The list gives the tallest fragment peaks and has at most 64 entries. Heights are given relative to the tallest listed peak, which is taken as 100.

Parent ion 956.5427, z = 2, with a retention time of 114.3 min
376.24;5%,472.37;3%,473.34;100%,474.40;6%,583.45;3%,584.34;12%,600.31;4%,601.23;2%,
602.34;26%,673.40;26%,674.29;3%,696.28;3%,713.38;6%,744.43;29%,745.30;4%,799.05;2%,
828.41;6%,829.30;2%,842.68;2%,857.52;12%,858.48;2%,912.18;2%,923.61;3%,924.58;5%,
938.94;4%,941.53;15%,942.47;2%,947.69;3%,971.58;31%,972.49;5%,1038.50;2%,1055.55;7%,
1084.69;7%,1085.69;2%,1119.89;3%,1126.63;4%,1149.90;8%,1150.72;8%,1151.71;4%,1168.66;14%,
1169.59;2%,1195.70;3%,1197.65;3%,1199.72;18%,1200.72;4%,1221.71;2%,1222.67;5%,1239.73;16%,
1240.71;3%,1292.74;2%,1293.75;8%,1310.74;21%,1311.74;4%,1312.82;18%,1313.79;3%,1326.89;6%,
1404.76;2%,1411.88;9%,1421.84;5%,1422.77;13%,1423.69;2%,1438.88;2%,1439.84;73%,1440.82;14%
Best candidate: MIAGQVLDINLAAEPK(+229.16), probability 0.99
Chemical formula: C82[13C]4H147N20[15N]O25S; Theoretical neutral mass: 1911.0702 Da; Error: +0.3 ppm; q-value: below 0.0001; Protein: Heterogeneous nuclear ribonucleoproteins C1/C2 (HNRNPC, P07910); Order taken from the database: M1-A3, G4-Q5
Annotation: y2 = 473.34, b14 = 1439.84, y7 = 971.58, y5 = 744.43, y3 = 602.34, y4 = 673.40, b13 = 1310.74, y9 = 1199.72, y10 = 1312.82, b12 = 1239.73, b9 = 941.53, b11 = 1168.66, b14 isotope = 1440.82, b14-NH3 = 1422.77, y6 = 857.52, y3-H2O = 584.34, y11 = 1411.88, b13-NH3 = 1293.75, b10 = 1055.55, y8 = 1084.69, b8 = 828.41, b7 = 713.38, y2 isotope = 474.40, b12-NH3 = 1222.67, b9-NH3 = 924.58, y7 isotope = 972.49, y1 = 376.24, b14-H2O = 1421.84, b6 = 600.31, b13 isotope = 1311.74, y9 isotope = 1200.72, y5 isotope = 745.30, p-H2O++ = 947.69, b12 isotope = 1240.71, y10 isotope = 1313.79, y4 isotope = 674.29, b9-H2O = 923.61, b11 isotope = 1169.59, y13++ = 799.05, b8 isotope = 829.30, b14-NH3 isotope = 1423.69, b9 isotope = 942.47, y6 isotope = 858.48, b6 isotope = 601.23, b10-NH3 = 1038.50, b12-H2O = 1221.71, b13-H2O = 1292.74, y8 isotope = 1085.69

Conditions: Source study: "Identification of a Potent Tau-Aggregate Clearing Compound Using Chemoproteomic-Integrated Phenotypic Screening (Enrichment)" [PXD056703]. Source organism: Homo sapiens. Conditions of this sample: strain: SH-SY5Y; material: cell lysate; extract: streptavidin enrichment of probe-labelled proteins. Cleavage enzyme: trypsin. Instrument used: Orbitrap Fusion Lumos. Fragmentation used: CID. Low-resolution MS/MS; allow 0.5 m/z on fragment masses.